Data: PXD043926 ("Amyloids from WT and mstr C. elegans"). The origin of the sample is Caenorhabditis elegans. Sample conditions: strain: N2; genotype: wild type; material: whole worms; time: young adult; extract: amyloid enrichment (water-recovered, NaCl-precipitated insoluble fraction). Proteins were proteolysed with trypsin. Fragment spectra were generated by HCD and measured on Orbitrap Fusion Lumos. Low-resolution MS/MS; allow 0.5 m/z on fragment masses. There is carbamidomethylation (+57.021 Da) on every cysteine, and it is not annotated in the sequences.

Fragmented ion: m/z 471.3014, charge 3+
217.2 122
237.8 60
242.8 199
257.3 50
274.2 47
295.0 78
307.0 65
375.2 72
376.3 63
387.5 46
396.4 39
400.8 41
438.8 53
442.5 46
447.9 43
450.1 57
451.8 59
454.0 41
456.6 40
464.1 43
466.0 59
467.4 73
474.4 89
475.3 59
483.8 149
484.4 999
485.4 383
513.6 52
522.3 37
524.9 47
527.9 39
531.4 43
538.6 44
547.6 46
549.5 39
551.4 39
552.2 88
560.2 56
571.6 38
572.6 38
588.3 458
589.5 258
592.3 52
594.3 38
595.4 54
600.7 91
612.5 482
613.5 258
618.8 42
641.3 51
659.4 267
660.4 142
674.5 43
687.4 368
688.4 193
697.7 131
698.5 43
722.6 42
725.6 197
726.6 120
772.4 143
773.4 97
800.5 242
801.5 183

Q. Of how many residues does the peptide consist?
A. Number of residues: 12.

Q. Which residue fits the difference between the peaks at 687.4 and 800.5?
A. Between the peaks lies a gap of 113.1, matching leucine or isoleucine (L/I), for which the residue mass is 113.1.

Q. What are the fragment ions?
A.
274.2,y2
484.4,y4
612.5,y5
725.6,y6
375.2,b3
474.4,b4
588.3,b5
687.4,b6
800.5,b7
400.8,b7++
467.4,y4-NH3
242.8,y4++ or y6+++
485.4,y4 iso1
613.5,y5 iso1
688.4,b6 iso1
726.6,y6 iso1

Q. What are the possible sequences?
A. RFAVNVIKPLVR, very strong

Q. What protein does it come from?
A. Short/branched chain specific acyl-CoA dehydrogenase, mitochondrial (acdh-3, O44549), residues 53 to 64.

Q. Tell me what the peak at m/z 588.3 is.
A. The signal at m/z 588.3 corresponds to b5, namely the first 5 residues (RFAVN), charge 1+.

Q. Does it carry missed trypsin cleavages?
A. 1 (after R1).